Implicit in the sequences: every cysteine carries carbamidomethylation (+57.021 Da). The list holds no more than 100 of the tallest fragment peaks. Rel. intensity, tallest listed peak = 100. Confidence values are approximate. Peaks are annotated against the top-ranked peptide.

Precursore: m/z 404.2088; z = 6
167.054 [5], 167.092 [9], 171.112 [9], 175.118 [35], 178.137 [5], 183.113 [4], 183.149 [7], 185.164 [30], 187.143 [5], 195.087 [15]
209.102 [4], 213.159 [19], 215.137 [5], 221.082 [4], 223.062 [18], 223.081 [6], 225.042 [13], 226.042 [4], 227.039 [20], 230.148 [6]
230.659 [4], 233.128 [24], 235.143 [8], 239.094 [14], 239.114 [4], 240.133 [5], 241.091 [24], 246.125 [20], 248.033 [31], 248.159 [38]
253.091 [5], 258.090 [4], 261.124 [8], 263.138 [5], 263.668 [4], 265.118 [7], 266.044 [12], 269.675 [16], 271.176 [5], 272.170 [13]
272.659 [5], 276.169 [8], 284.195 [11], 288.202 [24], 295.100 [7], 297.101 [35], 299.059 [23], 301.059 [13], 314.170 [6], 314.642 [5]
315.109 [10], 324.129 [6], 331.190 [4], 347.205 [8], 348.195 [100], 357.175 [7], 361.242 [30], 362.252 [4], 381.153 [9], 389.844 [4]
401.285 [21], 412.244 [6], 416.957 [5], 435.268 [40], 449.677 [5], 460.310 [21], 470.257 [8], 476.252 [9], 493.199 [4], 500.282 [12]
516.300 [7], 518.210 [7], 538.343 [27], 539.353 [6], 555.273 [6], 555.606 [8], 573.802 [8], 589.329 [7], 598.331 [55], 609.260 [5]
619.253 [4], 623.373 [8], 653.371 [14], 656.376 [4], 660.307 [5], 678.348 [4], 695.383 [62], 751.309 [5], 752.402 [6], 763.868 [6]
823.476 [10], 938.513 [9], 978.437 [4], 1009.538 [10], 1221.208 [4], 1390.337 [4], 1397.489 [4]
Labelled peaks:
  175.12 y1+
  185.16 a2+
  213.16 b2+
  269.68 y4++
  271.18 y2-NH3+
  284.20 b3+
  288.20 y2+
  324.13 internal HAD
  357.18 internal ADGL
  381.15 internal GHAD
  401.29 y3+
  412.24 y7++
  476.25 b9++
  538.34 y4+
  555.27 y15+++
  555.61 y15+++ 13C
  573.80 y10++
  653.37 y5+
  656.38 b6+
  763.87 y14++
  823.48 y7+
  1009.54 y9+
Rank 1: LVAVCLTHGHADHADGLDHLLR [99%]
Calculated monoisotopic mass: 2419.2179 Da | Matched intensity: 24% | Protein match: Putative Hydrolase with N-terminal DNA-binding domain (NITMOv2_4601, A0A0K2GJ50) | Location: 130-151 | Observed mass: 2419.209 Da

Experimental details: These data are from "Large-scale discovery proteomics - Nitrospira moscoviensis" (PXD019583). The biological source of the sample is Nitrospira moscoviensis. Conditions of this sample: run type: fraction series; strain: M-1; genome: NZ_CP011801.1; material: cells; medium: NOB mineral salts medium with nitrite; setting: membrane bioreactor, steady state; extract: soluble protein fraction, high pH reversed-phase fractionated; fraction: high pH fraction 6. Digestion of the proteins employed trypsin. The data come from Q Exactive.